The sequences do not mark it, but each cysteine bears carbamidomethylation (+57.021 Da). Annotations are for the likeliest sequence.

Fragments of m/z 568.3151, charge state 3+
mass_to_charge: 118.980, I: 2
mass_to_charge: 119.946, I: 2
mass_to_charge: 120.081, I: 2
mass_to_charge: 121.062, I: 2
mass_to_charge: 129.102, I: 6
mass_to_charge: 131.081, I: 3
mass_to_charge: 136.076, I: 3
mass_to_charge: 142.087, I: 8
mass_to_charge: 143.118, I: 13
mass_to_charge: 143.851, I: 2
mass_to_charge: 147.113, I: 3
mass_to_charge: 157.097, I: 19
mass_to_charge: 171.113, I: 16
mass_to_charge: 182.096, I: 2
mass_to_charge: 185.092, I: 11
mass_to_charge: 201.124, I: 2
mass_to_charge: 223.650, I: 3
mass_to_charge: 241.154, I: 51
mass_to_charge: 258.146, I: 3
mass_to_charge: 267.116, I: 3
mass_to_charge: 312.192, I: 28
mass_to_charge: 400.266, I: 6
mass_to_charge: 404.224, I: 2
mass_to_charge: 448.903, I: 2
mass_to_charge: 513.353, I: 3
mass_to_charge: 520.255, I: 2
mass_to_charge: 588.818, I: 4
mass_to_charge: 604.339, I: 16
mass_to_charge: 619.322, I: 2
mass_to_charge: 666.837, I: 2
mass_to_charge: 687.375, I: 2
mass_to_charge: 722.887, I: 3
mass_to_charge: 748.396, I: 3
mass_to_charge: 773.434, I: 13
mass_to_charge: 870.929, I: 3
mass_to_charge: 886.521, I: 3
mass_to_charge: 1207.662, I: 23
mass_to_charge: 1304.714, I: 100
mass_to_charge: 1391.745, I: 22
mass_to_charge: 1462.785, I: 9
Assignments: 147.113 -> y1+; 400.266 -> y3+; 513.353 -> y4+; 773.434 -> y6+; 886.521 -> y7+; 1207.662 -> y10+; 604.339 -> y10++; 1304.714 -> y11+; 1391.745 -> y12+; 1462.785 -> y13+; 142.087 -> b1+; 241.154 -> b2+; 312.192 -> b3+; 129.102 -> y1-H2O+; 687.375 -> y12-H2O++; 722.887 -> y13-H2O++; 143.118 -> int. VA-CO; 157.097 -> int. SP-CO; 171.113 -> int. VA; 185.092 -> int. SP; 258.146 -> int. VAS
Peptide call: [+42.0106]-VVASPPSHLMELPRK
Estimated probability: 99%
Bond coverage: 10 of 14
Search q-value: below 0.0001
Protein: Glycerol-1-phosphate dehydrogenase [NAD(P)+] (egsA, A0A060HFS1)
Position in protein: 2-16

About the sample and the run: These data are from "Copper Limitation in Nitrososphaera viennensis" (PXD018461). Biological source: Nitrososphaera viennensis EN76. Experimental condition: strain: EN76; material: cells; treatment: copper limitation (TETA chelator); time: 13 days; extract: TRIzol protein extract. Digest: trypsin. Run on Q Exactive Plus. Fragments with a clear isotope pattern were recalculated as singly charged ions.